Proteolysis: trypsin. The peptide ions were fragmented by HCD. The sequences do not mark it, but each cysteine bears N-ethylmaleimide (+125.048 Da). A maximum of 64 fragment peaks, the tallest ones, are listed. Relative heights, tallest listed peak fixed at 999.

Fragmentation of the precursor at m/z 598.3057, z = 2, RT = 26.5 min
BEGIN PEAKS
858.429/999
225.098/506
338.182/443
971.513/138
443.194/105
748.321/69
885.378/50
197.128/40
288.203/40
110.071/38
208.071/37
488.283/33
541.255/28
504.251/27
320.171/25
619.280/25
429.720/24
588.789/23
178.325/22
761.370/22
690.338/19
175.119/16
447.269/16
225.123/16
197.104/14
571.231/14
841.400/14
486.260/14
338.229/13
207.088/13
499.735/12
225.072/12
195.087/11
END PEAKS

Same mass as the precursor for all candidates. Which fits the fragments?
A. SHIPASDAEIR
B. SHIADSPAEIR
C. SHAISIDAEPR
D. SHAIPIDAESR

Select A (SHIPASDAEIR).

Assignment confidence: very high
Assigned peaks:
ion	m/z
immonium H	110.071
y1	175.119
a2	197.104
b2-H2O	207.088
b2	225.098
y2	288.203
b3-H2O	320.171
b3	338.182
y8(2+)	429.720
y9(2+)	486.260
y4	488.283
PASDAE internal	571.231
y6	690.338
y7	761.370
y8-NH3	841.400
y8	858.429
y9	971.513